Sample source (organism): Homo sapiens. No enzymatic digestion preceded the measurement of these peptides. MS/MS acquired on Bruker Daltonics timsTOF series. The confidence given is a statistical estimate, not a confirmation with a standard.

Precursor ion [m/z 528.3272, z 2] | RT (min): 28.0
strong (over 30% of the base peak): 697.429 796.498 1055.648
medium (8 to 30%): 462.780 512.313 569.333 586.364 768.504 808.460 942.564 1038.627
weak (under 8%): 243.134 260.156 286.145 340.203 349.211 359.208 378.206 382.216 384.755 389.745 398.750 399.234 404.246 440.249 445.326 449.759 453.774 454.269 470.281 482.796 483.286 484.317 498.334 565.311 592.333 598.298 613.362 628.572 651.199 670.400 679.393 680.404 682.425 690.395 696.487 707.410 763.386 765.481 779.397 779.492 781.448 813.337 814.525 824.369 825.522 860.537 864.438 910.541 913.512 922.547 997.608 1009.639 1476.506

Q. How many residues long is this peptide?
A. Its length is 9 residues.

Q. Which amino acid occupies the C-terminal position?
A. Leucine or isoleucine, L/I.

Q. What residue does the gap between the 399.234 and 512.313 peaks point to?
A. The interval measures 113.079 and matches leucine or isoleucine (L/I), residue mass 113.084.

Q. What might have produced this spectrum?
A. RELLGKVQL (confidence 99%)

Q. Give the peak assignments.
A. 243.134 y2-NH3, 260.156 y2, 286.145 b2, 340.203 b6-H2O²⁺, 349.211 b6²⁺, 389.745 b7-H2O²⁺, 398.750 b7²⁺, 399.234 b3, 453.774 b8-H2O²⁺, 454.269 b8-NH3²⁺, 462.780 b8²⁺, 470.281 y4-NH3, 484.317 a4, 512.313 b4, 569.333 b5, 680.404 b6-NH3, 697.429 b6, 768.504 a7, 796.498 b7, 1055.648 prec